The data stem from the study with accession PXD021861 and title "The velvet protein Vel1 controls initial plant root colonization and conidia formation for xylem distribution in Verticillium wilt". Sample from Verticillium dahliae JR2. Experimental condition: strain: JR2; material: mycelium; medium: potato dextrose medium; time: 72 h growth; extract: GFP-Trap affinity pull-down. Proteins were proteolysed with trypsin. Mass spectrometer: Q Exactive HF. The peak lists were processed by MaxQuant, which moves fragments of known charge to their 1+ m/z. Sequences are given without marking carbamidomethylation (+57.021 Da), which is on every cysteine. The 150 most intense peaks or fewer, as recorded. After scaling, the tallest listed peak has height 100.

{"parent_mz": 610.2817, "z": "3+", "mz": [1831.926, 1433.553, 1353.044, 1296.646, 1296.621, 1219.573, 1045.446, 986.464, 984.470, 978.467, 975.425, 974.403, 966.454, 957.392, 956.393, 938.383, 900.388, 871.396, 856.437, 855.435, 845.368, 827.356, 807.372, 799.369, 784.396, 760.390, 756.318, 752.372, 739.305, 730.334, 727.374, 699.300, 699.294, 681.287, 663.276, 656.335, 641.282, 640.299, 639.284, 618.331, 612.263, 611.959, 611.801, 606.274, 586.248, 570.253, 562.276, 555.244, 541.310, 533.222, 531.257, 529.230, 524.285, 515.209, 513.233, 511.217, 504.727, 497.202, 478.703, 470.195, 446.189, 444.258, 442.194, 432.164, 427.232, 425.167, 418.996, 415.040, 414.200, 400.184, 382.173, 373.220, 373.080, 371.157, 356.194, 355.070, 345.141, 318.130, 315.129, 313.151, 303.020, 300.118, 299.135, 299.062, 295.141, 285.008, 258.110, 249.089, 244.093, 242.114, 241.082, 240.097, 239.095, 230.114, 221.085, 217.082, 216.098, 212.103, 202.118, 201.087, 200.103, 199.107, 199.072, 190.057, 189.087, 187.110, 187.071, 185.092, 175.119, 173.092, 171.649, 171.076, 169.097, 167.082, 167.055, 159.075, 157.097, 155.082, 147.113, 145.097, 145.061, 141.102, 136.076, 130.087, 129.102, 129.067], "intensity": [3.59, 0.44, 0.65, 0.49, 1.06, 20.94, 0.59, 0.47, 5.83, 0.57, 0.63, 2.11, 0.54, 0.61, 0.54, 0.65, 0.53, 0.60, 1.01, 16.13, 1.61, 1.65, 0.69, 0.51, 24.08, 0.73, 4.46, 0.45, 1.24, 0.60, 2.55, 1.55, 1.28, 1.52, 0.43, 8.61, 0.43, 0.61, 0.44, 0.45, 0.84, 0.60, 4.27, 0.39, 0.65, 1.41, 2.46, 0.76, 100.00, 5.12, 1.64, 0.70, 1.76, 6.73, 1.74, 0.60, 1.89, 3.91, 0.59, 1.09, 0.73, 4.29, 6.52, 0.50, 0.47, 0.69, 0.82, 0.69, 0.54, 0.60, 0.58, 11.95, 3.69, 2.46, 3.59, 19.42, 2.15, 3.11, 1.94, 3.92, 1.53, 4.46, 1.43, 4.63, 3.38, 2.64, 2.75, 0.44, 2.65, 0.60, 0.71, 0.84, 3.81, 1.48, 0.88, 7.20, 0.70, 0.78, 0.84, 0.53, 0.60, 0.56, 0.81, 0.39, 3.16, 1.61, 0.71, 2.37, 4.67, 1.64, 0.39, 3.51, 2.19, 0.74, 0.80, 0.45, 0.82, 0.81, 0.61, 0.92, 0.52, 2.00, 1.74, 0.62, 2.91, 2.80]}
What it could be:
1) TDTAGSPSQEAGADPAPTR, probability 0.99
Modifications: none
Calculated mass: 1827.8235 Da
Error: -0.1 ppm
Bond coverage: 13 of 18
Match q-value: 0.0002
Source protein: Uncharacterized protein (BJF96_g1291, A0A2J8F8V9)
Protein positions: 77-95
Taxon: Verticillium dahliae
Precursor neutral mass: 1827.823 Da
Fragment annotation:
- 541.310: y(5)
- 784.396: y(8)
- 855.435: y(9)
- 373.220: y(3)
- 656.335: y(6)
- 217.082: b(2)
- 515.209: b(6)-H2O
- 442.194: internal-PSQE
- 984.470: y(10)
- 533.222: b(6)
- 175.119: y(1)
- 300.118: b(3)-H2O
- 444.258: y(4)
- 313.151: internal-PSQ
- 356.194: y(3)-NH3
- 295.141: internal-PSQ-H2O
- 189.087: a(2)
- 318.130: b(3)
- 129.067: internal-AG
- 258.110: internal-QE
- 244.093: internal-GAD
- 727.374: y(7)
- 371.157: b(4)-H2O
- 185.092: internal-SP
- 169.097: internal-PA
- 345.141: internal-SQE
- 974.403: b(10)
- 141.102: internal-PA-CO
- 315.129: internal-AGAD
- 524.285: y(5)-NH3
- 513.233: internal-PSQEA
- 827.356: b(9)-H2O
- 173.092: internal-TA
- 845.368: b(9)
- 230.114: internal-TAG
- 570.253: internal-PSQEAG
- 699.294: b(8)-H2O
- 1296.621: y(13)
- 856.437: y(9) iso1
- 145.097: internal-TA-CO
- 612.263: b(7)-H2O
- 240.097: internal-QE-H2O
- 157.097: internal-SP-CO
- 155.082: internal-TA-H2O
- 199.072: b(2)-H2O
- 212.103: internal-TAG-H2O
- 167.082: internal-SP-H2O
- 446.189: b(5)
- 187.071: internal-AD
- 216.098: internal-SQ
- 640.299: y(13)-NH3++
- 957.392: b(10)-H2O iso1
- 400.184: internal-SPSQ
- 242.114: internal-GSP
- 200.103: internal-AGA
- 1045.446: b(11)
- 199.107: internal-PT
- 956.393: b(10)-H2O
- 201.087: internal-EA
- 145.061: internal-GS
- 427.232: y(4)-NH3
- 159.075: internal-AD-CO